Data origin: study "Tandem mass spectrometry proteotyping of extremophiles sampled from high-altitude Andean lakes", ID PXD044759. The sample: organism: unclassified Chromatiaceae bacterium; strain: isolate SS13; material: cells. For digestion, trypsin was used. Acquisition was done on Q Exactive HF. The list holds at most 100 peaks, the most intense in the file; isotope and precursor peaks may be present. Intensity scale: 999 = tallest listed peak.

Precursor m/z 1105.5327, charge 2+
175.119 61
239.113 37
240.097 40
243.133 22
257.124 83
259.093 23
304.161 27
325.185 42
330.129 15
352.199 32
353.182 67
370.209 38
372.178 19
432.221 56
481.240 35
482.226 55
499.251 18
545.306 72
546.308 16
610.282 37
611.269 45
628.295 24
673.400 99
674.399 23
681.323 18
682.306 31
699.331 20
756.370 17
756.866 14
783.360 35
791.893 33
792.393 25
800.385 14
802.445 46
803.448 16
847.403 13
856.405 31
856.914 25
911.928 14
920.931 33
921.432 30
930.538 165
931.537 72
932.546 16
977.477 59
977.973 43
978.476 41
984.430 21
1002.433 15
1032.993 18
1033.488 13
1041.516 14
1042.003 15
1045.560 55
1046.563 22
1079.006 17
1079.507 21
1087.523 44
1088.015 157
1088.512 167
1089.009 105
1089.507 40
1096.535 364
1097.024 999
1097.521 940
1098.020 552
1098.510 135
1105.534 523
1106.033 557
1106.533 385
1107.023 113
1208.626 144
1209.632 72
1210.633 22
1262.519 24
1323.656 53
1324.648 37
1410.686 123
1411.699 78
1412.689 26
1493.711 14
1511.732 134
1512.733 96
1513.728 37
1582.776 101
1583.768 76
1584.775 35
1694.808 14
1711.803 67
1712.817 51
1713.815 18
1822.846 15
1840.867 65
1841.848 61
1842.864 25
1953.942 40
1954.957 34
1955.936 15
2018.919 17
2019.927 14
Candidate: QQIEEATSDYDKEKLQER
Confidence: very strong, 99%
Not ruled out: nothing close
Molecular formula: C92H148N26O37
Monoisotopic mass: 2209.0499 Da
Precursor mass error: +0.4 ppm
Intensity explained: 88%
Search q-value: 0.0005
Precursor neutral mass: 2209.051 Da
Peak identities:
- 1097.02: p-NH3 2+
- 1097.52: p-NH3 2+ isotope
- 1106.03: p 2+ isotope
- 1098.02: p-NH3 2+ 2nd isotope
- 1105.53: p 2+
- 1106.53: p 2+ 2nd isotope
- 1096.54: p-H2O 2+
- 930.54: y7
- 1208.63: y9
- 1511.73: y12
- 1410.69: y11
- 1582.78: y13
- 673.40: y5
- 1512.73: y12 isotope
- 257.12: b2
- 1411.70: y11 isotope
- 1583.77: y13 isotope
- 545.31: y4
- 931.54: y7 isotope
- 1209.63: y9 isotope
- 353.18: b3-NH3
- 1711.80: y14
- 1840.87: y15
- 175.12: y1
- 977.48: y16 2+
- 432.22: y3
- 482.23: b4-NH3
- 1045.56: y8
- 1323.66: y10
- 1712.82: y14 isotope
- 802.45: y6
- 611.27: b5-NH3
- 977.97: y16 2+ isotope
- 978.48: y16 2+ 2nd isotope
- 240.10: b2-NH3
- 1953.94: y16
- 370.21: b3
- 239.11: b2-H2O
- 1513.73: y12 2nd isotope
- 610.28: b5-H2O
- 1324.65: y10 isotope
- 1584.78: y13 2nd isotope
- 481.24: b4-H2O
- 783.36: b7-NH3
- 1954.96: y16 isotope
- 791.89: y13 2+
- 920.93: y15 2+
- 352.20: b3-H2O
- 856.41: y14 2+
- 682.31: b6-NH3
- 921.43: y15 2+ isotope
- 304.16: y2
- 856.91: y14 2+ isotope
- 792.39: y13 2+ isotope
- 628.30: b5
- 1262.52: b11-H2O
- 674.40: y5 isotope
- 259.09: int. EE
- 1046.56: y8 isotope
- 243.13: int. IE
- 1210.63: y9 2nd isotope
- 984.43: b9-H2O
- 699.33: b6
- 372.18: int. IEE
- 1032.99: y17-NH3 2+
- 499.25: b4
- 681.32: b6-H2O
- 1713.82: y14 2nd isotope
- 756.37: y12 2+
- 2018.92: b17-NH3
- 803.45: y6 isotope
- 546.31: y4 isotope
- 932.55: y7 2nd isotope
- 1002.43: b9
- 1822.85: y15-H2O
- 330.13: int. EEA
- 800.39: b7
- 1041.52: y17 2+
- 911.93: y15-H2O 2+
- 1493.71: y12-H2O
- 756.87: y12 2+ isotope
- 2019.93: b17-NH3 isotope
- 1033.49: y17-NH3 2+ isotope
- 847.40: y14-H2O 2+